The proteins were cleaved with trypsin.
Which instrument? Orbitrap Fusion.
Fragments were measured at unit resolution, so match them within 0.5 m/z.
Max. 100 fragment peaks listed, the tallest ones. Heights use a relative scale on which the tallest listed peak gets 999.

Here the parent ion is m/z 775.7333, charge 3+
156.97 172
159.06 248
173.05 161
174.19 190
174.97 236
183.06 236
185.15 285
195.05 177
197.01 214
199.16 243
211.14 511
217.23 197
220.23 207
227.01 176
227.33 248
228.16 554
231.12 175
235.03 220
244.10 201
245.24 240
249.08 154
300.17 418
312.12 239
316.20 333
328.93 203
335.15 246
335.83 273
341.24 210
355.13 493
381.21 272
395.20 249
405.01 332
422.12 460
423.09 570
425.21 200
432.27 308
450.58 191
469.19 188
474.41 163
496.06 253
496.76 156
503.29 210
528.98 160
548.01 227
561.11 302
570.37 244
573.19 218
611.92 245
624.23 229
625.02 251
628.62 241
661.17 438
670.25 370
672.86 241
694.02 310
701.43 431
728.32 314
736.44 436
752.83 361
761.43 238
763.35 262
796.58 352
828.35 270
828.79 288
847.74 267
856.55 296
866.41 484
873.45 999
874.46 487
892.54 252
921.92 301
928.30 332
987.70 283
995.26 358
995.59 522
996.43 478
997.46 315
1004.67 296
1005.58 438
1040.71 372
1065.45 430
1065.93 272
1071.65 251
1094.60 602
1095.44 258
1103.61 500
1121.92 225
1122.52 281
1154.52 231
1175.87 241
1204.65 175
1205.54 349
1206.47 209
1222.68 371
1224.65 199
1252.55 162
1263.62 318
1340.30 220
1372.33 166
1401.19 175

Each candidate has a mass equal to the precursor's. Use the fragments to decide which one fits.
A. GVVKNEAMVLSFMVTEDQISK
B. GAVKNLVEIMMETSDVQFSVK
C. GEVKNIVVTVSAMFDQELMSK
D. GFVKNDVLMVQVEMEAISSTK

Candidate D: GFVKNDVLMVQVEMEAISSTK.

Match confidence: 99%
Identified fragments: 335.15: y3 | 422.12: y4 | 866.41: y8 | 995.59: y9 | 1094.60: y10 | 548.01: y10^2 | 1222.68: y11 | 611.92: y11^2 | 432.27: b4 | 873.45: b8 | 1004.67: b9 | 1103.61: b10 | 231.12: y2-NH3 | 661.17: b6 or y12^2 | 874.46: b8+i | 1095.44: y10+i